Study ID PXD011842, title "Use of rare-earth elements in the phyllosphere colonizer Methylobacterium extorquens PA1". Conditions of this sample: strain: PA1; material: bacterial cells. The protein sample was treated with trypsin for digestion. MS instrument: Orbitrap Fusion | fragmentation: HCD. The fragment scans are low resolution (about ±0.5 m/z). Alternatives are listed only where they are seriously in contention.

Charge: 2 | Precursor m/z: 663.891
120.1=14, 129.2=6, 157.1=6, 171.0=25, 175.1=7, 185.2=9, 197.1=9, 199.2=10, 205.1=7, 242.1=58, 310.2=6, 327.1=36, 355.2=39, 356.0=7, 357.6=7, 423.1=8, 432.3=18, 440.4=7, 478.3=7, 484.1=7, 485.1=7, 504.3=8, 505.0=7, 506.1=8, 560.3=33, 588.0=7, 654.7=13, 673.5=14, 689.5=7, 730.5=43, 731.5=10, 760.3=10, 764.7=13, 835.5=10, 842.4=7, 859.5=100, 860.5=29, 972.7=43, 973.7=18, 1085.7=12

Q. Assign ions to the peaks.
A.
y1: 175.1
y4: 432.3
y5: 560.3
y6: 673.5
y7: 730.5
y8: 859.5
y9: 972.7
y10: 1085.7
b2: 171.0
b3: 242.1
b4: 355.2
y1-H2O: 157.1
y8-NH3: 842.4
a4: 327.1
a5: 440.4
b4 13C: 356.0
y7 13C: 731.5
y8 13C: 860.5
y9 13C: 973.7

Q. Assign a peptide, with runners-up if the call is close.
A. LGALIEGIQGSLR (prob. 99%)